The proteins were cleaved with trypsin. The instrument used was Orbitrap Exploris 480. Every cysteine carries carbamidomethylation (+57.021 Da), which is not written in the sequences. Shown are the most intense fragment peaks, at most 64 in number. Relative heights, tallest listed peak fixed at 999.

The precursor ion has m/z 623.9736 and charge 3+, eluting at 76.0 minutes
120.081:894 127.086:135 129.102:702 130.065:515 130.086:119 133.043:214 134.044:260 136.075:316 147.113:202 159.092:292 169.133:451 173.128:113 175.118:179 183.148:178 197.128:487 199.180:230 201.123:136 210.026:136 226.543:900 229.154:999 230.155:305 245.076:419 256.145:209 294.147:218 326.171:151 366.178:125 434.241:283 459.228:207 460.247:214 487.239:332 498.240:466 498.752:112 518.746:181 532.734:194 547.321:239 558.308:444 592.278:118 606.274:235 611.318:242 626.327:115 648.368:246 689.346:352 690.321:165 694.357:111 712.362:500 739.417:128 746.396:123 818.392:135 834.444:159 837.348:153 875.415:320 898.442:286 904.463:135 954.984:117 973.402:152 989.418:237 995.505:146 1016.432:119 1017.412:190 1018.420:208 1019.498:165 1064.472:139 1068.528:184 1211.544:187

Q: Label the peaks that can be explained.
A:
- immonium F, 120.081
- y1-18, 129.102
- y1-17, 130.086
- immonium C(cam), 133.043
- y1, 147.113
- immonium W, 159.092
- y2, 294.147
- y4-64, 434.241
- internal VVME, 459.228
- y4, 498.240
- y5-64, 547.321
- b5, 558.308
- y5, 611.318
- y6-64, 648.368
- b6, 689.346
- y6-18, 694.357
- y6, 712.362
- b7, 818.392
- b8, 875.415
- y7, 898.442
- y8, 995.505

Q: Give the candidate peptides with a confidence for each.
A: KCAVVMEGPWTIGFM[+15.9949]K
Match confidence: confident

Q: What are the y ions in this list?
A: y1, y2, y4, y5, y6, y7 and y8.

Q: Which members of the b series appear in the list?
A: b5, b6, b7 and b8.

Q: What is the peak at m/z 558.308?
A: You are looking at b5 at m/z 558.308, which corresponds to the first 5 residues (KCAVV), charge 1+.